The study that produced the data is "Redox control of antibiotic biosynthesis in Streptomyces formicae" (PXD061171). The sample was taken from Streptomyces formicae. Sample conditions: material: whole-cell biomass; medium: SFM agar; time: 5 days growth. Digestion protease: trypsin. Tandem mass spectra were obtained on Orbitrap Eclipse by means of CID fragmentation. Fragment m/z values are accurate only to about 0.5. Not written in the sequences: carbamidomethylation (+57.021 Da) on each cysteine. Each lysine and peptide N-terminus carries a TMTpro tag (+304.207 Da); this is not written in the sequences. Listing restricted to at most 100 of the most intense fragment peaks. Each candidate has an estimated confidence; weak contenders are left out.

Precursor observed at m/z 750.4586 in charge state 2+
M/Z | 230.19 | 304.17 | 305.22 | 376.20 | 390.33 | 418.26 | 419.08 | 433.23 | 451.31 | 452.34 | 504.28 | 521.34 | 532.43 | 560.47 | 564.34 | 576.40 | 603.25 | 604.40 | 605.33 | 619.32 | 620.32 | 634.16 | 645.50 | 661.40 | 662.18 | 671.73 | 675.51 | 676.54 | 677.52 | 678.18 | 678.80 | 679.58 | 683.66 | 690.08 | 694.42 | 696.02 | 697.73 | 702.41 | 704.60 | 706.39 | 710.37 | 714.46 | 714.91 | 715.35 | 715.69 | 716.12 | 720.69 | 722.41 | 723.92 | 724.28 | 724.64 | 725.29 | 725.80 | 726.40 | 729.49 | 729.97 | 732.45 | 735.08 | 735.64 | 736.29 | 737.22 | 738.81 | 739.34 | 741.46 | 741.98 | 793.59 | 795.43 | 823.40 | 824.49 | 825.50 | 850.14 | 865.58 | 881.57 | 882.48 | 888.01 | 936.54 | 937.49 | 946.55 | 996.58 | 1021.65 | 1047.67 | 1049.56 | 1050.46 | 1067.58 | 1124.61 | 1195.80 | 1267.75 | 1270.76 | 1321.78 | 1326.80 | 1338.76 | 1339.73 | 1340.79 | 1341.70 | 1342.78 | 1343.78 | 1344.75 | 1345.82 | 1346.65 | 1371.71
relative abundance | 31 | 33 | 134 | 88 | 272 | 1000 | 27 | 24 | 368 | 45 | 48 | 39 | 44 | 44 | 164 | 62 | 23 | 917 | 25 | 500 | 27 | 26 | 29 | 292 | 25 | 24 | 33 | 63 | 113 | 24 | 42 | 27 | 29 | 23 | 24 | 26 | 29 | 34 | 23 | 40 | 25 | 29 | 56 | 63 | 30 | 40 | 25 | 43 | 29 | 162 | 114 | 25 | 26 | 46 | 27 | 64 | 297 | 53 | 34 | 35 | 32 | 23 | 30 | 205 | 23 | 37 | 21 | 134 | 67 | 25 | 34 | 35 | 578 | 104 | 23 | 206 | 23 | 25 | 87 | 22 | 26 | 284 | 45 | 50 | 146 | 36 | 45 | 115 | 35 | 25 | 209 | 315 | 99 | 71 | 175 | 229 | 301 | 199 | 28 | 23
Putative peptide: AGADGFLLK (confidence 99%)
Modified residues: only the fixed ones; Molecular formula: C57[13C]14H116N12[15N]4O18; Theoretical neutral mass: 1498.9005 Da; Precursor error: +1.5 ppm; Matched intensity: 32%; Source protein: Putative two-component system response regulator (KY5_0413, A0A291Q123); Precursor neutral mass: 1498.903 Da; Order not shown by the fragments: G5-F6
Assignments:
881.57  y5
619.32  b4
451.31  y1
1049.56  b8
936.54  b7
741.46  prec-H2O²⁺
564.34  y2
1124.61  y8
823.40  b6
677.52  y3
882.48  y5 13C
376.20  b1
996.58  y6
1067.58  y7
504.28  b3
1050.46  b8 13C
452.34  y1 13C
620.32  b4 13C
433.23  b2
937.49  b7 13C
795.43  a6